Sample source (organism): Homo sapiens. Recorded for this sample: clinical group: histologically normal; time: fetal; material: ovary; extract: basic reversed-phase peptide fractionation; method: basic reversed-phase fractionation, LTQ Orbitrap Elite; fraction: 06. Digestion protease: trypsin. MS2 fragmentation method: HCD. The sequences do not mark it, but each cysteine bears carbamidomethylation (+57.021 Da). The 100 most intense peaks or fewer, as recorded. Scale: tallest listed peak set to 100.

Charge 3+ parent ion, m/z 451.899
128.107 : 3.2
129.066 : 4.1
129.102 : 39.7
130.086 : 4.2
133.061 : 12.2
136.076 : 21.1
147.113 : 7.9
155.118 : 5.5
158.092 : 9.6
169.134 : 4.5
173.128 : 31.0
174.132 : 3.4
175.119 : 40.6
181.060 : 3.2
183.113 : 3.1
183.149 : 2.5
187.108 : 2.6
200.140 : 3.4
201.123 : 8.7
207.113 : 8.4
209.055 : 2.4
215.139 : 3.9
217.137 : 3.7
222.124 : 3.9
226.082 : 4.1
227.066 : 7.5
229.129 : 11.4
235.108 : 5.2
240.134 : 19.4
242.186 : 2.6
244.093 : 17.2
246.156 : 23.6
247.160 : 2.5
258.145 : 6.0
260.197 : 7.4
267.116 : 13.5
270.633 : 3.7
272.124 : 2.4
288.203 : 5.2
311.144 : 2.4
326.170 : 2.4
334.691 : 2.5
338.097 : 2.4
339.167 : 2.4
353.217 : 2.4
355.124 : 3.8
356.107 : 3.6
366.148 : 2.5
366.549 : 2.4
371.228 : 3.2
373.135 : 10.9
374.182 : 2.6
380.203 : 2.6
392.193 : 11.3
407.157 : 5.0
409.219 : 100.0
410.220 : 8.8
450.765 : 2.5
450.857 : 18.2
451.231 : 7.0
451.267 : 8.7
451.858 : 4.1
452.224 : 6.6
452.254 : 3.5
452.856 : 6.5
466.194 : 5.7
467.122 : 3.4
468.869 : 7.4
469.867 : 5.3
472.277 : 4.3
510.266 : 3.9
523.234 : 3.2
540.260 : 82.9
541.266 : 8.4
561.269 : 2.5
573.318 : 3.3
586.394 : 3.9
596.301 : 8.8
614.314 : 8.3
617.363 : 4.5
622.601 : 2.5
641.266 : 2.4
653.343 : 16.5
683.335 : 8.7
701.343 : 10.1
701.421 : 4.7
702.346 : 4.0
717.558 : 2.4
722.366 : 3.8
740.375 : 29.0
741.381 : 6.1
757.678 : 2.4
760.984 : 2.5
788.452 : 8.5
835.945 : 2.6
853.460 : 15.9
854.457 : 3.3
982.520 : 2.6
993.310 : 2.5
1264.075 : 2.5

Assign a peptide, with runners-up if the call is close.
1. DQEKLSLMYAR	firm, 99%

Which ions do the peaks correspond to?
y3	409.219
y4	540.260
y1	175.119
int(LS-CO)	173.128
y6	740.375
y2	246.156
imm Y	136.076
int(EK-H2O)	240.134
b2	244.093
y5	653.343
y7	853.460
y2-NH3	229.129
y3-NH3	392.193
b3	373.135
b6	701.343
y1-NH3	158.092
b5-H2O	596.301
y3 iso1	410.220
b6-H2O	683.335
int(LS)	201.123
y4 iso1	541.266
int(YA-CO)	207.113
b5	614.314
b2-NH3	227.066
y6 iso1	741.381
int(EK)	258.145
int(YA)	235.108
b2-H2O	226.082
b6 iso1	702.346
b3-H2O	355.124
y6-H2O	722.366
y4^2	270.633
b3-NH3	356.107
int(LS-CO) iso1	174.132
y7 iso1	854.457
y4-NH3	523.234
int(EKL)	371.228
int(LS-H2O)	183.113
int(KL)	242.186
y2 iso1	247.160
int(MYA)	366.148
int(EKL-H2O)	353.217

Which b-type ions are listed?
b2, b3, b5 and b6.

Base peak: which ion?
The identity of the m/z 409.219 peak is y3: the last 3 residues (YAR), charge 1+.